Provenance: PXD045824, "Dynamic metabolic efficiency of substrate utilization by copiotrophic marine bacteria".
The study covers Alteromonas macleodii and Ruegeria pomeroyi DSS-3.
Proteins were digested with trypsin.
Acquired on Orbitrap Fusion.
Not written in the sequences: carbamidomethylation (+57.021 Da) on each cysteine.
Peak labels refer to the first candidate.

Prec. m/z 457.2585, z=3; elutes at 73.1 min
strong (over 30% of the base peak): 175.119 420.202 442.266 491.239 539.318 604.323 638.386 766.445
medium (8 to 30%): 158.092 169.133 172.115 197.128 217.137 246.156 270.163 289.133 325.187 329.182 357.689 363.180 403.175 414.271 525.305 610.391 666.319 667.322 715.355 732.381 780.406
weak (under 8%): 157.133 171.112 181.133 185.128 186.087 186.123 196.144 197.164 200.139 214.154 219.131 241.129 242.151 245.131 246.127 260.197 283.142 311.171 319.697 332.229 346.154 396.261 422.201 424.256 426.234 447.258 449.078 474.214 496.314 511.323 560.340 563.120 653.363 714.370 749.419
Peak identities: {"y1 +R": 175.119, "y3 +GM": 363.180, "y4 +G": 420.202, "y5 +A": 491.239, "y6 +L": 604.323, "y7 +Q": 732.381, "b2 +KA": 200.139, "b3 +E": 329.182, "b4 +I": 442.266, "b5 +P": 539.318, "b5++": 270.163, "b6 +V": 638.386, "b6++": 319.697, "b7 +Q": 766.445, "y1-NH3": 158.092, "y2-NH3": 289.133, "y3-NH3": 346.154, "y4-NH3": 403.175, "y5-NH3": 474.214, "y7-NH3": 715.355, "b3-H2O": 311.171, "b4-H2O": 424.256, "b7-NH3": 749.419, "a4": 414.271, "a5": 511.323, "a6": 610.391, "int(LA-CO)": 157.133, "int(PV-CO)": 169.133, "int(LA)": 185.128, "int(AGG)": 186.087, "int(PV)": 197.128, "int(QL-CO)": 214.154, "int(QL)": 242.151, "int(PVQ)": 325.187}
First choice: KAEIPVQLAGGMR
P(correct): 99%
Could also be: none found
Mods: none
Theoretical neutral mass: 1368.7548 Da
Precursor mass error: -0.8 ppm
Cleavages seen: 10 of 12
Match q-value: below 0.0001
Source protein: 1-(5-phosphoribosyl)-5-[(5-phosphoribosylamino)methylideneamino] imidazole-4-carboxamide isomerase 2 (hisA2, Q5LR59)
Residues: 71-83
Precursor neutral mass: 1368.754 Da